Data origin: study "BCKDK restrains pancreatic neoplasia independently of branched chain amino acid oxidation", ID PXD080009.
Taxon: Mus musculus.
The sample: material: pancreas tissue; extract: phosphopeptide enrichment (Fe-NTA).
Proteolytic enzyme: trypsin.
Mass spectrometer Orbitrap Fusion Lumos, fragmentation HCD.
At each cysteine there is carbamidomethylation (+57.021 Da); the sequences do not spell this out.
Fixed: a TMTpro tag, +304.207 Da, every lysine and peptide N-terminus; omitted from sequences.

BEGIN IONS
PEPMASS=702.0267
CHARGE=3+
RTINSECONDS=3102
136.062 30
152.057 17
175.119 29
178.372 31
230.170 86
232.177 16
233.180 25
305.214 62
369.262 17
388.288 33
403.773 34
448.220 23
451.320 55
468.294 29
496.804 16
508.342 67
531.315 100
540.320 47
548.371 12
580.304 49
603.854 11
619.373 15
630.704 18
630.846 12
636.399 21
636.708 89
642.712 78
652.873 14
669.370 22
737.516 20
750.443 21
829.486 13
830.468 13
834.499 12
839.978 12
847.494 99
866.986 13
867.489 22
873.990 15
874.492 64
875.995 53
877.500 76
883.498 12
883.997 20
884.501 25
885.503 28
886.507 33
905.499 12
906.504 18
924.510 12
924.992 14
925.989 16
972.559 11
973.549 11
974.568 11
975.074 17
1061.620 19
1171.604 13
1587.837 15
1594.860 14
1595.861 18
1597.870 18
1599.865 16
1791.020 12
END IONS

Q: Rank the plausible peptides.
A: KS[Phospho]EGS[Phospho]PNQGK [99%]

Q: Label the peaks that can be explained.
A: 451.320: y(1) +K; 508.342: y(2) +G; 636.399: y(3) +Q; 750.443: y(4) +N; 847.494: y(5) +P; 737.516: b(1) +K; 369.262: b(1)²⁺; 619.373: y(3)-NH3; 830.468: y(5)-NH3; 886.507: b(2)-H2O; 403.773: b(2)-H3PO4²⁺; 468.294: b(3)-H3PO4²⁺; 496.804: b(4)-H3PO4²⁺; 580.304: b(5)-H3PO4²⁺; 669.370: precursor-H3PO4³⁺; 305.214: whole tag

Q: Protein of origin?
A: Ribosome-binding protein 1 (Rrbp1, Q99PL5), residues 762 to 771.

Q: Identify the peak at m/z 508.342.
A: m/z 508.342 is labelled y(2), which refers to the last 2 residues (GK), charge 1+.